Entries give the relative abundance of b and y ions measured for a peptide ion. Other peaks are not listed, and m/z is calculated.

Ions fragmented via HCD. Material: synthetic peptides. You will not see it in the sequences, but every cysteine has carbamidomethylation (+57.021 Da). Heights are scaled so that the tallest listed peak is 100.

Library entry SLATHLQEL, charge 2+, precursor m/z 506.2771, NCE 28
132.10:39 <y(1)>
201.12:62 <b(2)>
261.14:9 <y(2)>
272.16:6 <b(3)>
376.21:4 <b(7)^2+>
389.20:3 <y(3)>
440.73:7 <b(8)^2+>
502.29:3 <y(4)>
510.27:9 <b(5)>
623.35:17 <b(6)>
639.35:12 <y(5)>
740.39:16 <y(6)>
751.41:40 <b(7)>
811.43:100 <y(7)>
880.45:45 <b(8)>
924.51:3 <y(8)>

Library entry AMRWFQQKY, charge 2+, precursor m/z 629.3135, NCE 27
182.08:38 <y(1)>
310.18:34 <y(2)>
359.19:15 <b(3)>
538.78:22 <b(8)^2+>
692.33:32 <b(5)>
820.39:62 <b(6)>
948.45:100 <b(7)>
1076.55:11 <b(8)>

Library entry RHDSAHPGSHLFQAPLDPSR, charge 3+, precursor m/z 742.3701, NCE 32
175.12:23 <y(1)>
359.20:100 <y(3)>
409.19:10 <b(3)>
541.75:37 <b(10)^2+>
598.29:25 <b(11)^2+>
671.82:20 <b(12)^2+>
684.36:22 <y(12)^2+>
684.37:22 <y(6)>
704.32:48 <b(6)>
735.85:12 <b(13)^2+>
755.40:11 <y(7)>
761.39:13 <y(14)^2+>
771.37:15 <b(14)^2+>
876.44:8 <b(16)^2+>
883.46:9 <y(8)>
933.95:18 <b(17)^2+>
1030.53:33 <y(9)>
1143.62:9 <y(10)>
1342.64:7 <b(12)>

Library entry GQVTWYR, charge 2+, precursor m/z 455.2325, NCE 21
175.12:6 <y(1)>
186.09:95 <b(2)>
285.16:22 <b(3)>
338.18:10 <y(2)>
362.69:3 <y(5)^2+>
386.20:6 <b(4)>
524.26:26 <y(3)>
625.31:88 <y(4)>
724.38:100 <y(5)>

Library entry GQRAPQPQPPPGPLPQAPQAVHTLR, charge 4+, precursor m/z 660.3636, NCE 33
175.12:14 <y(1)>
368.20:36 <b(7)^2+>
389.25:5 <y(3)>
461.27:24 <y(8)^2+>
480.75:36 <b(9)^2+>
510.28:7 <b(5)>
526.31:13 <y(4)>
527.97:3 <y(15)^3+>
529.28:8 <b(10)^2+>
560.32:34 <y(16)^3+>
606.32:13 <b(12)^2+>
609.34:17 <y(11)^2+>
625.38:5 <y(5)>
638.34:9 <b(6)>
696.42:9 <y(6)>
711.39:11 <b(14)^2+>
735.39:49 <b(7)>
784.42:4 <b(23)^3+>
791.45:26 <y(15)^2+>
824.47:4 <y(7)>
839.97:100 <y(16)^2+>
863.45:10 <b(8)>
921.53:27 <y(8)>
960.50:35 <b(9)>
992.56:9 <y(9)>
1217.67:15 <y(11)>

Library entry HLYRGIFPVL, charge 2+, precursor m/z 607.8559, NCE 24
132.10:21 <y(1)>
251.15:34 <b(2)>
328.22:43 <y(3)>
414.21:8 <b(3)>
444.25:18 <b(7)^2+>
475.29:13 <y(4)>
492.77:43 <b(8)^2+>
542.31:100 <b(9)^2+>
740.42:8 <b(6)>
887.49:82 <b(7)>
964.56:43 <y(8)>
1077.65:19 <y(9)>
1083.61:7 <b(9)>

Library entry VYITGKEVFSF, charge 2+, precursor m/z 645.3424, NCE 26
166.09:27 <y(1)>
253.12:49 <y(2)>
263.14:100 <b(2)>
376.22:16 <b(3)>
400.19:8 <y(3)>
445.75:1 <b(8)^2+>
457.73:1 <y(8)^2+>
477.27:10 <b(4)>
499.26:1 <y(4)>
514.28:9 <y(9)^2+>
519.29:1 <b(9)^2+>
534.29:2 <b(5)>
562.80:4 <b(10)^2+>
595.81:3 <y(10)^2+>
756.39:3 <y(6)>
791.43:8 <b(7)>
813.41:32 <y(7)>
890.50:22 <b(8)>
914.46:77 <y(8)>
1027.55:77 <y(9)>
1037.57:26 <b(9)>
1124.60:10 <b(10)>
1190.61:8 <y(10)>

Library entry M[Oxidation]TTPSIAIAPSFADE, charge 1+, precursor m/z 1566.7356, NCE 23
249.09:2 <b(2)>
350.14:1 <b(3)>
481.19:1 <y(4)>
647.31:9 <b(6)>
665.28:57 <y(6)>
718.34:15 <b(7)>
736.31:66 <y(7)>
831.43:34 <b(8)>
849.40:16 <y(8)>
902.47:100 <b(9)>
920.44:31 <y(9)>
999.52:2 <b(10)>
1033.52:5 <y(10)>
1086.55:4 <b(11)>
1120.55:1 <y(11)>
1217.60:36 <y(12)>
1233.62:11 <b(12)>
1304.66:11 <b(13)>
1318.65:7 <y(13)>
1419.68:6 <b(14)>
1419.70:6 <y(14)>

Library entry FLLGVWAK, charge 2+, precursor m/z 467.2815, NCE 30
147.11:5 <y(1)>
218.15:10 <y(2)>
261.16:34 <b(2)>
337.21:1 <y(6)^2+>
374.24:1 <b(3)>
404.23:24 <y(3)>
503.30:5 <y(4)>
560.32:39 <y(5)>
673.40:100 <y(6)>
786.49:14 <y(7)>